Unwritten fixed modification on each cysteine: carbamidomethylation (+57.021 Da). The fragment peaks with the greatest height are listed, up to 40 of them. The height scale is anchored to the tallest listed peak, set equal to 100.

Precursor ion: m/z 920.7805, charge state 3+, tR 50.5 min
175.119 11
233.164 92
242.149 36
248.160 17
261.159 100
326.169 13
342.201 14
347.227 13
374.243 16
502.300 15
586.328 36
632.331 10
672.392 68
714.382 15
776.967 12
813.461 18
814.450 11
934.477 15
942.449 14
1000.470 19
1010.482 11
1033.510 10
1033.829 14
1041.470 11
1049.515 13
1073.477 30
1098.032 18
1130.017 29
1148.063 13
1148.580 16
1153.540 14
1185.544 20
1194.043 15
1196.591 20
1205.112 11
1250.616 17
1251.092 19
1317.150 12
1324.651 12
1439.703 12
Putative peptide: LFIQIM[+15.9949]DTEDVDKFDFDPLDVTK
P(correct): 99%
PTMs: oxidation on M6
Formula: C125H190N26O42S
Calculated mass: 2759.3252 Da
Precursor error: -2.0 ppm
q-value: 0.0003
Order not fixed by the main ion series: L1-F2, M6-D7, T8-V11, D12-K13, F16-D17, P18-D20, T22-K23
Annotation:
  233.16 a2
  242.15 int(IQ)
  248.16 y2
  261.16 b2
  326.17 int(DPL)
  347.23 y3
  374.24 b3
  502.30 b4
  672.39 y6
  934.48 y8
  942.45 y16^2
  1049.52 y9
  1073.48 y18^2
  1130.02 y19^2
  1185.54 y20-17^2
  1194.04 y20^2
  1196.59 y10
  1439.70 y12

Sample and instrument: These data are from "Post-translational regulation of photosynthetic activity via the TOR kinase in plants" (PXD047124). organism=Nicotiana benthamiana. Recorded for this sample: material: leaf; treatment: vehicle (DMSO). The sample was digested using trypsin. Which instrument and fragmentation? Q Exactive and HCD.